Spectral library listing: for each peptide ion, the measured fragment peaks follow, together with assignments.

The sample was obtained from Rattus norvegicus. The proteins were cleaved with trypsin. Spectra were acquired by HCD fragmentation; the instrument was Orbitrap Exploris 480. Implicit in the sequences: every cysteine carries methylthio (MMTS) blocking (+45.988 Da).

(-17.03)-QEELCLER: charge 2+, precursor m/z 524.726
566.240/100.0 y4
417.245/39.3 y3
175.119/32.9 y1
241.082/32.2 b2
370.125/28.6 b3
679.327/27.5 y5
304.161/26.2 y2
143.118/14.8
120.081/12.8
878.417/10.7
808.367/10.6 y6
213.087/10.5 a2
483.208/9.2 b4
136.075/8.8
195.076/8.0
772.360/7.8
790.354/7.6 y6-18
197.129/7.0
708.321/6.3
437.200/5.8
342.130/5.6 a3
263.138/5.6
215.139/5.5
187.144/5.5
171.113/5.5
352.116/5.4 b3-18
110.071/5.4
243.131/5.2
455.214/4.9 a4
609.247/4.9
235.092/4.9 LC-28 internal
122.010/4.5
228.134/4.4
419.242/4.1
249.160/4.0
287.136/3.5 y2-17
263.089/3.5 LC internal
809.381/3.4
129.066/3.3
159.077/3.3
129.103/3.2
517.274/3.2
147.113/3.0
399.190/3.0
185.166/2.9
199.181/2.8
631.362/2.8
269.125/2.5
843.423/2.4
167.081/2.4
549.216/2.4 y4-17
419.185/2.3
226.082/2.3
642.356/2.3
267.151/2.3
773.384/2.2
695.353/2.2
747.406/2.2
417.313/2.2
159.092/2.1
448.251/2.1
173.129/2.1
141.102/2.1
130.051/2.1
Conf.: near certain, 99%

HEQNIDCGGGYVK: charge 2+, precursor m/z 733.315
110.071/100.0 H immonium
267.109/83.8 b2
136.076/45.5 Y immonium
1199.517/44.1 y11
1057.382/42.9 b10
147.113/39.9 y1
1328.558/38.7 y12
1220.442/38.0 b11
1182.494/32.4 y11-17
239.114/32.2 a2
844.328/29.9 y8
1071.459/26.8 y10
729.305/25.3 y7
377.157/24.0 b3-18
246.181/22.6 y2
130.086/19.6 y1-17
737.322/18.1 b6
724.804/17.4 precursor-17^2
622.292/17.2 b5
129.102/16.8 y1-18
724.303/15.6 precursor-18^2
1319.518/14.7 b12
249.099/14.3 b2-18
957.409/12.4 y9
1192.451/11.9 a11
715.801/11.8
509.207/10.8 b4
580.308/10.7 y6
395.166/8.8 b3
1181.508/7.7 y11-18
500.681/7.2 b9^2
715.304/6.6
523.287/5.2 y5
529.193/5.0 b10^2
409.243/4.9 y3
1339.517/4.8
886.311/4.7 b7
594.296/4.5 a5
1311.545/4.4 y12-17
1040.356/4.4 b10-17
138.066/4.4
472.176/4.3 b8^2
943.343/4.1 b8
1203.430/4.0 b11-17
354.139/4.0
1310.548/3.9 y12-18
1321.514/3.9
1000.364/3.7 b9
466.263/3.6 y4
378.148/3.4
228.169/3.3 y2-18
492.178/3.2 b4-17
937.306/3.1
1202.417/3.0
1340.544/2.9
599.154/2.9
1185.398/2.8
193.097/2.8
1330.543/2.7
221.102/2.6
481.217/2.6 a4
774.258/2.5
1338.546/2.3
854.335/2.3
Conf.: near certain, 99%